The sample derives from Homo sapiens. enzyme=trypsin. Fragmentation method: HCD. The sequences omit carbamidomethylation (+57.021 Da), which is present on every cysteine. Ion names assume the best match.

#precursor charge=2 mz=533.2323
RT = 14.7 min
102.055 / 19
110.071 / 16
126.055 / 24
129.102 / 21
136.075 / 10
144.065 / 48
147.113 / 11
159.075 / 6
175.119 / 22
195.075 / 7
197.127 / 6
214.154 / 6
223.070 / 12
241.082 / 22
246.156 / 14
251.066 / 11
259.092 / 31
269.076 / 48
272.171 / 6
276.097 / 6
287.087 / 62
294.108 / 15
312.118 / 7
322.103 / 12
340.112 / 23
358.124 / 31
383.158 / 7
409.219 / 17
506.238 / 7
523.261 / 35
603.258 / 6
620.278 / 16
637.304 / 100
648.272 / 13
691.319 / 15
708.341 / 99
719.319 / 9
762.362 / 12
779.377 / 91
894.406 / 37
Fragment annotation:
175.119 → y(1)+ +R
246.156 → y(2)+ +A
409.219 → y(3)+ +Y
523.261 → y(4)+ +N
637.304 → y(5)+ +N
708.341 → y(6)+ +A
779.377 → y(7)+ +A
894.406 → y(8)+ +D
287.087 → b(2)+ +(ac)-ED
358.124 → b(3)+ +A
506.238 → y(4)-NH3+
620.278 → y(5)-NH3+
691.319 → y(6)-NH3+
269.076 → b(2)-H2O+
340.112 → b(3)-H2O+
144.065 → a(1)+
259.092 → a(2)+
102.055 → immonium E
136.075 → immonium Y
Proposed sequence: (ac)-EDAANNYAR (very strong)
Modified residues: acetylation on the N-terminus
Molecular formula: C43H64N14O18
Calculated monoisotopic mass: 1064.4523 Da
Intensity explained: 76%
Precursor neutral mass: 1064.450 Da